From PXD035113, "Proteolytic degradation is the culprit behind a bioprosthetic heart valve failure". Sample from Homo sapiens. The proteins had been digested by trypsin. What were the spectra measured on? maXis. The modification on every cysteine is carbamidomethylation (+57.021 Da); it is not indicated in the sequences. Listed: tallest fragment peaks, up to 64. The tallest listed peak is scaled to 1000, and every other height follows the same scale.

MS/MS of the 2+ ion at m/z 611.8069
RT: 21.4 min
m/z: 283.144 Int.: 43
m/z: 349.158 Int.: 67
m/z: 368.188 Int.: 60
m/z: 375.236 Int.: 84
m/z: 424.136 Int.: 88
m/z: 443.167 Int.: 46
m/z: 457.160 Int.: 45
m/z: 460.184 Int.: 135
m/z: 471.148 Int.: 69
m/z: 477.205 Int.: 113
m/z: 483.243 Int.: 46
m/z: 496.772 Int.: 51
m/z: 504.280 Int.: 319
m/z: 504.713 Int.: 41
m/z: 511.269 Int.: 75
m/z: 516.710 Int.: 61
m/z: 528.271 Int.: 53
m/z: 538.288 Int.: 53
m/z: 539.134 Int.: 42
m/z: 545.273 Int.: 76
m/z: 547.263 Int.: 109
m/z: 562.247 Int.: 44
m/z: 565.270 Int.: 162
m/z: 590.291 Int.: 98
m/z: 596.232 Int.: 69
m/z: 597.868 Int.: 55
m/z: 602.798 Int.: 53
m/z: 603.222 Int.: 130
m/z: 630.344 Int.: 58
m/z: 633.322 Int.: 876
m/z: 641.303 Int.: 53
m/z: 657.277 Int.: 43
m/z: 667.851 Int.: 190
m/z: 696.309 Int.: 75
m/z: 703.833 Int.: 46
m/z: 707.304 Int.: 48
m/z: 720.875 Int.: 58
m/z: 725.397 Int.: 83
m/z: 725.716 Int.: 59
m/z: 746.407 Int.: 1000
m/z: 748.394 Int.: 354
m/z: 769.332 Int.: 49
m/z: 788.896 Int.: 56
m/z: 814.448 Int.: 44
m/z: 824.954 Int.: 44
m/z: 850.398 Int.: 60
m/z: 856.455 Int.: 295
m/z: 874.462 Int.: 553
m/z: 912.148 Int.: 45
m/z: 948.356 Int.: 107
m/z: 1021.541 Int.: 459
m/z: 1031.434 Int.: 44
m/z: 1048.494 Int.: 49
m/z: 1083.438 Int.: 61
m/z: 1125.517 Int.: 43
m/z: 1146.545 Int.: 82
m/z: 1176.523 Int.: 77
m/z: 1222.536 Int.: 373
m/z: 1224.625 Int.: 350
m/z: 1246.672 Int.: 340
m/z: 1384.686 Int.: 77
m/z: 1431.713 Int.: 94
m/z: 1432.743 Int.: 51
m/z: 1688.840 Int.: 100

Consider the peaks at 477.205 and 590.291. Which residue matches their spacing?
That is a gap of 113.086, so it matches leucine or isoleucine (L/I) (residue mass 113.084).

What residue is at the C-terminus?
That is arginine (R).

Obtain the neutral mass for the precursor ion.
Taking the proton mass 1.00728 off the m/z and then multiplying by 2 gives 1221.599 Da.

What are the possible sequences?
SNFQLEEISR
Probability correct: 0.99

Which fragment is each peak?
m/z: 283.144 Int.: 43 n/a
m/z: 349.158 Int.: 67 n/a
m/z: 368.188 Int.: 60 n/a
m/z: 375.236 Int.: 84 y(3)
m/z: 424.136 Int.: 88 n/a
m/z: 443.167 Int.: 46 n/a
m/z: 457.160 Int.: 45 n/a
m/z: 460.184 Int.: 135 b(4)-NH3
m/z: 471.148 Int.: 69 n/a
m/z: 477.205 Int.: 113 b(4)
m/z: 483.243 Int.: 46 n/a
m/z: 496.772 Int.: 51 n/a
m/z: 504.280 Int.: 319 y(4)
m/z: 504.713 Int.: 41 n/a
m/z: 511.269 Int.: 75 y(8)++
m/z: 516.710 Int.: 61 n/a
m/z: 528.271 Int.: 53 n/a
m/z: 538.288 Int.: 53 n/a
m/z: 539.134 Int.: 42 n/a
m/z: 545.273 Int.: 76 n/a
m/z: 547.263 Int.: 109 n/a
m/z: 562.247 Int.: 44 n/a
m/z: 565.270 Int.: 162 n/a
m/z: 590.291 Int.: 98 b(5)
m/z: 596.232 Int.: 69 n/a
m/z: 597.868 Int.: 55 n/a
m/z: 602.798 Int.: 53 parent-H2O++
m/z: 603.222 Int.: 130 n/a
m/z: 630.344 Int.: 58 n/a
m/z: 633.322 Int.: 876 y(5)
m/z: 641.303 Int.: 53 n/a
m/z: 657.277 Int.: 43 n/a
m/z: 667.851 Int.: 190 n/a
m/z: 696.309 Int.: 75 n/a
m/z: 703.833 Int.: 46 n/a
m/z: 707.304 Int.: 48 n/a
m/z: 720.875 Int.: 58 n/a
m/z: 725.397 Int.: 83 n/a
m/z: 725.716 Int.: 59 n/a
m/z: 746.407 Int.: 1000 y(6)
m/z: 748.394 Int.: 354 n/a
m/z: 769.332 Int.: 49 n/a
m/z: 788.896 Int.: 56 n/a
m/z: 814.448 Int.: 44 n/a
m/z: 824.954 Int.: 44 n/a
m/z: 850.398 Int.: 60 n/a
m/z: 856.455 Int.: 295 y(7)-H2O
m/z: 874.462 Int.: 553 y(7)
m/z: 912.148 Int.: 45 n/a
m/z: 948.356 Int.: 107 n/a
m/z: 1021.541 Int.: 459 y(8)
m/z: 1031.434 Int.: 44 n/a
m/z: 1048.494 Int.: 49 b(9)
m/z: 1083.438 Int.: 61 n/a
m/z: 1125.517 Int.: 43 n/a
m/z: 1146.545 Int.: 82 n/a
m/z: 1176.523 Int.: 77 n/a
m/z: 1222.536 Int.: 373 n/a
m/z: 1224.625 Int.: 350 n/a
m/z: 1246.672 Int.: 340 n/a
m/z: 1384.686 Int.: 77 n/a
m/z: 1431.713 Int.: 94 n/a
m/z: 1432.743 Int.: 51 n/a
m/z: 1688.840 Int.: 100 n/a